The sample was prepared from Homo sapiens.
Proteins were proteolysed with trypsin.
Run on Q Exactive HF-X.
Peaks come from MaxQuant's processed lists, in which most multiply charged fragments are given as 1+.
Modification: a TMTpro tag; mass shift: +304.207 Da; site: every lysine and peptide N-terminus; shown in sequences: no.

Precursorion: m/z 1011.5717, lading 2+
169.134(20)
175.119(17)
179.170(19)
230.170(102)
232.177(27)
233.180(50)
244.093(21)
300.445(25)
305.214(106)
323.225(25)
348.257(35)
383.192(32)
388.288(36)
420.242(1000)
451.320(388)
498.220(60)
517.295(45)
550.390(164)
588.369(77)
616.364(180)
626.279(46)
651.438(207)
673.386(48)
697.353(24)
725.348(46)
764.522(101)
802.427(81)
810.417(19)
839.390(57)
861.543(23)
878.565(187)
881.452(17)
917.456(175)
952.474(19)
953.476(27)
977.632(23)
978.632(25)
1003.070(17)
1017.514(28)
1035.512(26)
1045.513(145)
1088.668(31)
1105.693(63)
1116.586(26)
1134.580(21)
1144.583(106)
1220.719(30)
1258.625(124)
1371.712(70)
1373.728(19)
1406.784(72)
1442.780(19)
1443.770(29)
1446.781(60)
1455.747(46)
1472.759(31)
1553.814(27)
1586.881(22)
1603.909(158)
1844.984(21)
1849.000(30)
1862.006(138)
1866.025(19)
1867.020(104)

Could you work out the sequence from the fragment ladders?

The precursor's neutral mass is 2021.129 Da, given m/z 1011.5717 and charge 2+.

y series | from C-terminus | start H2O + H+ (19.018):
y1 451.320: +432.302 = K(+304.21)
y2 550.390: +99.070 = V
y3 651.438: +101.048 = T
y4 764.522: +113.084 = L/I
y5 878.565: +114.043 = N
y6 977.632: +99.067 = V
y7 1105.693: +128.061 = Q
y8 1220.719: +115.026 = D
y? 1406.784: +186.065 = maybe W, or A + D, or E + G; order not shown
Interval from the last y ion to the full peptide (MH+): 615.35 = an unassigned stretch

b series from the N-terminal end, starting value H+ (1.007):
b1 420.242: +419.235 = a mass that would fit D, after taking off the terminal +304.21
b2 517.295: +97.053 = P
b3 616.364: +99.069 = V
b4 673.386: +57.022 = G
b5 802.427: +129.041 = E
b6 917.456: +115.029 = D
b7 1045.513: +128.057 = Q
b8 1144.583: +99.070 = V
b9 1258.625: +114.042 = N
b10 1371.712: +113.087 = L/I
b11 1472.759: +101.047 = T
Subtracting water and the last b ion from MH+: 531.37 = maybe K(+304.21) + V; order not shown

Putting the steps together: [419.235 Da]PVGEDQVNLTVK. This is not a full sequence. Any L could be I.

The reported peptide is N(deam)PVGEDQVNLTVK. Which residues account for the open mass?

- (tmtpro)-N(deam): calculated 419.234, observed 419.235
Total: 2021.129 Da calculated, 2021.129 Da from the precursor.

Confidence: 99%
Fragment matches:
y1	451.320
y2	550.390
y3	651.438
y4	764.522
y5	878.565
y6	977.632
y7	1105.693
y8	1220.719
y10	1406.784
b1	420.242
b2	517.295
b3	616.364
b4	673.386
b5	802.427
b6	917.456
b7	1045.513
b8	1144.583
b9	1258.625
b10	1371.712
b11	1472.759
y5-NH3	861.543
y7-NH3	1088.668
b12-H2O	1553.814
a3	588.369
a7	1017.514
a8	1116.586
prec-NH3²⁺	1003.070
int. DQ	244.093
int. PVGE	383.192
int. PVGED	498.220
int. PVGEDQ	626.279
whole tag	305.214
y6+i	978.632